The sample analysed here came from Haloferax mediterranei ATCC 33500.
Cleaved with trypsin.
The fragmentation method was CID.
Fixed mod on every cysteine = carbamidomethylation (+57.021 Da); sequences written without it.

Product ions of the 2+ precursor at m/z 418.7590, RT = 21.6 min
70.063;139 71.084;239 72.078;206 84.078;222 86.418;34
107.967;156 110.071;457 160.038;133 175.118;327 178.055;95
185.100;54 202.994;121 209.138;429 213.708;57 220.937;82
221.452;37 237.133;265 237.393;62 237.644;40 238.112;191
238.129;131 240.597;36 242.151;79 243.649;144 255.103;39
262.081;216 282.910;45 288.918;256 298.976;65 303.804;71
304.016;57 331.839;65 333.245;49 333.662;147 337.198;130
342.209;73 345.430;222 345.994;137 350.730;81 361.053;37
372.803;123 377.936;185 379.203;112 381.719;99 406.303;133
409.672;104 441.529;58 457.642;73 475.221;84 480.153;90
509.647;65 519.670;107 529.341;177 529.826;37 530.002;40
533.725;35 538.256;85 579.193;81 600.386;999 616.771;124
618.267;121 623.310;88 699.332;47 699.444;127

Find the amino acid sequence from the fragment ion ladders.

The precursor at m/z 418.7590, charge 2+, has a neutral mass of 835.503 Da.

With water plus a proton (19.018) as the starting point, the y ladder from the C-terminus reads:
y1 175.118: +156.100 = R
y(n) 529.341: +354.223 = unidentified residues
y(n) 600.386: +71.045 = A
y(n) 699.444: +99.058 = V
Final y -> MH+: 137.07 = H

Take a proton (1.007) as the start and read the b series from the N-terminus:
b2 237.133: +236.126 = a mass that would fit H + V
b4 379.203: +142.070 = tentatively A + A

From b 379.203, y 529.341 and the neutral mass: 71.03 = A
From b 379.203, y 175.118 and the neutral mass: 283.20 = unidentified residues

Partial sequence: HVAA(283.20 Da)R.

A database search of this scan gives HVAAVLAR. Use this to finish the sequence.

283.20 = VLA (calculated 283.190)
Total: 835.503 Da calculated, 835.503 Da from the precursor.

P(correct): 0.98
Fragment ions:
immonium V: 72.078
immonium H: 110.071
y1: 175.118
a2: 209.138
b2: 237.133
y3-17: 342.209
b4: 379.203
y5: 529.341
y6: 600.386
y7: 699.444